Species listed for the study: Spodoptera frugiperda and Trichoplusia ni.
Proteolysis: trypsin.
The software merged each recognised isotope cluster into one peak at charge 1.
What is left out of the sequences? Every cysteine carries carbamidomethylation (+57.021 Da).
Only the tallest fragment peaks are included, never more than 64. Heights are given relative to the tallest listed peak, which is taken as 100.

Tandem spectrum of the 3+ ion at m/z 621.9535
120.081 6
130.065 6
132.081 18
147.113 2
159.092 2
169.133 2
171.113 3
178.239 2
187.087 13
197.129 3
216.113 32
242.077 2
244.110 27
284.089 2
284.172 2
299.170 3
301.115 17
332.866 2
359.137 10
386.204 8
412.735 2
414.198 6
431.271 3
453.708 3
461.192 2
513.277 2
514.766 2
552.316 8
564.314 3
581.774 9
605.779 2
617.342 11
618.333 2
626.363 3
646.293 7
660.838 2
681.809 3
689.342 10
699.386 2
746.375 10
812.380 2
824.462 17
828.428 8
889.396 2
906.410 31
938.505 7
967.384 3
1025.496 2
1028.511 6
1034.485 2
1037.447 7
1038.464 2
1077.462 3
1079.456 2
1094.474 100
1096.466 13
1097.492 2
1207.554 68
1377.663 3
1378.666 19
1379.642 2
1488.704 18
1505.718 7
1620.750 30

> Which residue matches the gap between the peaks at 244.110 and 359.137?
Delta = 115.027; match: aspartate (D) (residue mass 115.027).

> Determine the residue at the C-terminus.
Lysine (K).

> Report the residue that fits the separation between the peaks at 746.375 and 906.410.
With a residue mass of 160.031, cysteine (C) with carbamidomethylation matches the gap of 160.035.

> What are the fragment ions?
- 147.113: y1
- 159.092: imm W
- 171.113: int. GL
- 216.113: a2
- 244.110: b2
- 299.170: int. QGL
- 301.115: int. DQG
- 359.137: b3
- 414.198: int. DQGL
- 431.271: y3
- 453.708: y7^2
- 617.342: y5
- 689.342: y12^2
- 746.375: y6
- 889.396: y7-NH3
- 906.410: y7
- 1037.447: y8
- 1077.462: y9-NH3
- 1094.474: y9
- 1207.554: y10
- 1377.663: y12
- 1488.704: y13-NH3
- 1505.718: y13
- 1620.750: y14

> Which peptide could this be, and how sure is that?
GWDQGLIGMCEGEQRK - 99%